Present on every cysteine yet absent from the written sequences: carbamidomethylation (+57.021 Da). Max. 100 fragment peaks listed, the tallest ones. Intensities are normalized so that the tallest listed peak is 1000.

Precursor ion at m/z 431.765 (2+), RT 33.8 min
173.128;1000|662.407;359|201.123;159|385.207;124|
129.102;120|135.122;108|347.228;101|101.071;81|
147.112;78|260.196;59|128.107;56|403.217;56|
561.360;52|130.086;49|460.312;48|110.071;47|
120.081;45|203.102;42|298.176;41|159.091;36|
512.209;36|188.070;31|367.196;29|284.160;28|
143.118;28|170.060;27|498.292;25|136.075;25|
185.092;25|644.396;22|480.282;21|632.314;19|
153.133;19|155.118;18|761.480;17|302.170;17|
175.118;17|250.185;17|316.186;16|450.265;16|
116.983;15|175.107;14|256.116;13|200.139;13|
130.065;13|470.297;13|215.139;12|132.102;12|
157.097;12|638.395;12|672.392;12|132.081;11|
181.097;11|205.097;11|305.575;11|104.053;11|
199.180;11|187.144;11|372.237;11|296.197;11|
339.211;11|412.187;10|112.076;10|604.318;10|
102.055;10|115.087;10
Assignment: TVTTLSIK [0.99]
PTMs: none | Theoretical neutral mass: 861.5171 Da | Intensity explained: 73% | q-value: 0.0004 | Protein: Titin (Ttn, A2ASS6) | Protein positions: 27237-27244 | Observed mass: 861.515 Da
Annotation: y_1+ 147.112; y_2+ 260.196; y_3+ 347.228; y_4+ 460.312; y_5+ 561.360; y_6+ 662.407; y_7+ 761.480; b_2+ 201.123; b_3+ 302.170; b_4+ 403.217; y_1-H2O+ 129.102; y_1-NH3+ 130.086; y_6-H2O+ 644.396; y_7-H2O++ 372.237; b_3-H2O+ 284.160; b_4-H2O+ 385.207; b_5-H2O+ 498.292; a_2+ 173.128; int(TT-CO) 175.107; int(TT-H2O) 185.092; int(TL-CO) 187.144; int(TT) 203.102; int(TL) 215.139; int(TTL-H2O) 298.176; int(TTL) 316.186

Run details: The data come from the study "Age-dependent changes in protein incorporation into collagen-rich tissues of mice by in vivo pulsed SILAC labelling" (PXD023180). The sample comes from Mus musculus. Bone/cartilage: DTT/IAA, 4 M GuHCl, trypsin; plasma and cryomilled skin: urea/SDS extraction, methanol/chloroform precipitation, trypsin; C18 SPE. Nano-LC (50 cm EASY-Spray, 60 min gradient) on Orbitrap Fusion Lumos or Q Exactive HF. Experimental condition: treatment: pulsed SILAC heavy lysine diet. The enzyme used for digestion was trypsin. The technique used to fragment the peptides was HCD.